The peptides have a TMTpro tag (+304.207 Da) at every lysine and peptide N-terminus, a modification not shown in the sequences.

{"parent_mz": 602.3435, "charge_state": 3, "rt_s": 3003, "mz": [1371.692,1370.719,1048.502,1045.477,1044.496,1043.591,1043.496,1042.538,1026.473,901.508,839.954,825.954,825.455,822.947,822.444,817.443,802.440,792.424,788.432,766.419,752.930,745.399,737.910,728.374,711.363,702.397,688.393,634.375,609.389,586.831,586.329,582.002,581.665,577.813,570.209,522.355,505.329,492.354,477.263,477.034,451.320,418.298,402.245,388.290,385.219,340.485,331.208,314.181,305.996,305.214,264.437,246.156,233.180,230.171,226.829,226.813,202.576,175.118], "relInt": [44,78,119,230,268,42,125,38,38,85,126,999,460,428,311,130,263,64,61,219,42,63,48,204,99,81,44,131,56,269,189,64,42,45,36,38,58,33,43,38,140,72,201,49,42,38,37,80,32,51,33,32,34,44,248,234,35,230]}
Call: ISENRVGLTEAGVR
Match probability: 65%
Other contenders: ISENRVGITEAGVR (35%)
Measured neutral mass: 1804.009 Da
Fragment matches for the leading candidate:
y11^2+i: 586.831
y8: 802.440
y1: 175.118
b12^2: 766.419
y4: 402.245
y11^2: 586.329
b3: 634.375
y9: 901.508
b10^2: 702.397
y3-NH3: 314.181
b1: 418.298
b2: 505.329
tag ion: 305.214
b11^2: 737.910
y11-NH3^2: 577.813
y4-NH3: 385.219
y3: 331.208

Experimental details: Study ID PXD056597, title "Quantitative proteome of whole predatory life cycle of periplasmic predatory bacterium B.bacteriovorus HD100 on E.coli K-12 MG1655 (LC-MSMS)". Sample origin: Bdellovibrio bacteriovorus HD100. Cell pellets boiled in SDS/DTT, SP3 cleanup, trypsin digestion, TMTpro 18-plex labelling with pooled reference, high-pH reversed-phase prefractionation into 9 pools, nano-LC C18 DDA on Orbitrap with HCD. Recorded for this sample: strain: HD100 and K-12 MG1655; material: cell pellet; genotype: wild type; medium: Ca/HEPES buffer. For digestion, trypsin was used. What were the spectra measured on? Orbitrap Fusion Lumos.